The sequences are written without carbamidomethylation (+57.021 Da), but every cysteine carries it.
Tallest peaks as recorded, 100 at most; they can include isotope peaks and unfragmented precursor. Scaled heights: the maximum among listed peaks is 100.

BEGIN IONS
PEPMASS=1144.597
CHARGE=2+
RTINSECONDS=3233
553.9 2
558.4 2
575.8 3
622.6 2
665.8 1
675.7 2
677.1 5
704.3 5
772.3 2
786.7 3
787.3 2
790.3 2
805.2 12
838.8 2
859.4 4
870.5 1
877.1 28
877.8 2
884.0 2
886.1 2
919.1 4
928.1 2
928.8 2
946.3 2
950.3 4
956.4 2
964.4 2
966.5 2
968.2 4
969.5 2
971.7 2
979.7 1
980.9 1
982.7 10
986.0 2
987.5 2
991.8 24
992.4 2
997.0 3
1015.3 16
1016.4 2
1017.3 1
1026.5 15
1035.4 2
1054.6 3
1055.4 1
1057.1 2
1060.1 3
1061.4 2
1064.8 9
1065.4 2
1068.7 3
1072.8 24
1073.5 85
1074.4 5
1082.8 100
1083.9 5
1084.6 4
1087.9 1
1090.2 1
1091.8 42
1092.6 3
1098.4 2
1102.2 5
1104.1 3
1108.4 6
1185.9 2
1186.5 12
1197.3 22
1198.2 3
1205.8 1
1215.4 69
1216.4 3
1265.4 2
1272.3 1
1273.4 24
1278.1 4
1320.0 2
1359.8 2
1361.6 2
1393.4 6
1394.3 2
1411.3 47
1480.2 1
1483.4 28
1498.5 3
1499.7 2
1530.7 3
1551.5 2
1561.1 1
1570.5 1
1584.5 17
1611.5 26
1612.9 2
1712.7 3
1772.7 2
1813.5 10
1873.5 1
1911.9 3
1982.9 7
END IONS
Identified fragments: [(677.1, "y7"), (790.3, "y8"), (877.1, "y9"), (1073.5, "y11"), (1186.5, "y12"), (1273.4, "y13"), (1483.4, "y15"), (1584.5, "y16"), (1712.7, "y17"), (1813.5, "y18"), (805.2, "b7"), (1015.3, "b9"), (1102.2, "b10"), (1215.4, "b11"), (1411.3, "b13"), (1498.5, "b14"), (1611.5, "b15"), (1982.9, "b19"), (787.3, "b7-H2O"), (884.0, "b8-H2O"), (1197.3, "b11-H2O"), (1393.4, "b13-H2O"), (1016.4, "b9 iso1"), (1074.4, "y11 iso1"), (1216.4, "b11 iso1"), (1394.3, "b13-H2O iso1")]
Ranking:
1. DVLM(+15.99)TQTPLSLPVSLGDQASIS [confident]
Calculated monoisotopic mass: 2287.1617 Da
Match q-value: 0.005
Neutral mass: 2287.179 Da
Residues the ladder does not order: D1-M4, P8-L9, P12-V13, G16-A19, S20-S22

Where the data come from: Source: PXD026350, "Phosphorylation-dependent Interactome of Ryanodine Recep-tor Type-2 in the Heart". The sample was taken from Mus musculus. Conditions of this sample: material: heart ventricle lysate. The peptides result from digestion with trypsin. These are CID spectra acquired on LTQ Orbitrap Discovery. Fragment tolerance: 0.5 m/z.